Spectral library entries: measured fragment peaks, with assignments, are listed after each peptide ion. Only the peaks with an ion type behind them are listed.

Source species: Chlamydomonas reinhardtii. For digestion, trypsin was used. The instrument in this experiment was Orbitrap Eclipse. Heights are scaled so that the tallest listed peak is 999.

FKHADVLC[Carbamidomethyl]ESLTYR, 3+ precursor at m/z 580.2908
173.128 93 internal SL-CO
175.119 152 y1
201.123 38 internal SL
262.085 51 internal C[Carbamidomethyl]E-CO
274.122 46 internal LC[Carbamidomethyl]
276.171 53 b2
290.080 95 internal C[Carbamidomethyl]E
321.156 44 y2-NH3
324.130 84 internal HAD
338.182 159 y2
349.684 107 b6²⁺
377.113 56 internal C[Carbamidomethyl]ES
406.227 290 b7²⁺
439.230 533 y3
455.707 104 y7-H2O²⁺
464.713 186 y7²⁺
486.241 322 b8²⁺
521.255 40 y8²⁺
550.763 267 b9²⁺
552.314 370 y4
570.791 73 y9²⁺
571.292 86 y9²⁺+i
574.287 225 p-H2O³⁺
585.274 74 b10-H2O²⁺
594.279 159 b10²⁺
599.293 97 b5
621.336 41 y5-H2O
639.345 999 y5
650.820 63 b11²⁺
670.367 40 a6
680.352 53 b6-H2O
692.340 37 b12-H2O²⁺
698.361 283 b6
732.351 120 y12²⁺
750.378 82 y6-H2O
768.388 745 y6
811.445 283 b7
910.408 83 y7-H2O
911.395 58 y7-NH3
928.418 791 y7
971.475 76 b8
1041.503 53 y8
Probability: 0.99